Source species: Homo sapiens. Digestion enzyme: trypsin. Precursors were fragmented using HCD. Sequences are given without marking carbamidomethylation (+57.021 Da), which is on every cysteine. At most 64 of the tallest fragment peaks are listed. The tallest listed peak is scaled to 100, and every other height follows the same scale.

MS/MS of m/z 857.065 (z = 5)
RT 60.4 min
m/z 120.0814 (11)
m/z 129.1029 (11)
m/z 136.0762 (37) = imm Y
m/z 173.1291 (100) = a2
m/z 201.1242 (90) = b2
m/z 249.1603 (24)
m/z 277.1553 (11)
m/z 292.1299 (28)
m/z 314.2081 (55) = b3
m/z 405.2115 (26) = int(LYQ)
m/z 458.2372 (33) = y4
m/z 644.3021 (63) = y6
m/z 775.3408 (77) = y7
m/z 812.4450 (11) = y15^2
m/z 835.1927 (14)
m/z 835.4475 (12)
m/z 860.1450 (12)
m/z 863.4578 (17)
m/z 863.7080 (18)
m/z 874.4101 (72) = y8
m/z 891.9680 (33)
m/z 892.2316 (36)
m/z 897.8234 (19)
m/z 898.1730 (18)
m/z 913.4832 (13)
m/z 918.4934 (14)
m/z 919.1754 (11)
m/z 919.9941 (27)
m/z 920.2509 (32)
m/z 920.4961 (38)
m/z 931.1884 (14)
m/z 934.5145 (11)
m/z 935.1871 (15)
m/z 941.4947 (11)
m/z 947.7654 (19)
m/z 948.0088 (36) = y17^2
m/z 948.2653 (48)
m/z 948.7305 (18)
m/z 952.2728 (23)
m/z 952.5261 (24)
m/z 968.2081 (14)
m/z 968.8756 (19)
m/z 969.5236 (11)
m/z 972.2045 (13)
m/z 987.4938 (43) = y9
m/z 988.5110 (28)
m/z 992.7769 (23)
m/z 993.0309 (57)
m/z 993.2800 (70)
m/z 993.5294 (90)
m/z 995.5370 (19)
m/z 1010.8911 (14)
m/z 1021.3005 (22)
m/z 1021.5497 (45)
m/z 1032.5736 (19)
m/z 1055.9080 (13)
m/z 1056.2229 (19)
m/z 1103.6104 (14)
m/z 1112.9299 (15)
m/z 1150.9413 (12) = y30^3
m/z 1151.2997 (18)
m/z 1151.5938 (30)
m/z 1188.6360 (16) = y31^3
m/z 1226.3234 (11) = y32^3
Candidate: SLLYQILDGIHYLHANWVLHRDLKPANILVMGEGPER (good)
Mods: none | Formula: C196H306N54O52S | Theoretical neutral mass: 4280.2681 Da | Intensity explained: 38% | Bonds covered: 12 of 36 | Neutral mass: 4280.289 Da | Order not shown by the fragments: S1-L2, Y4-Q5, D8-H20, R21-D22, L23-I28, G32-E33, G34-R37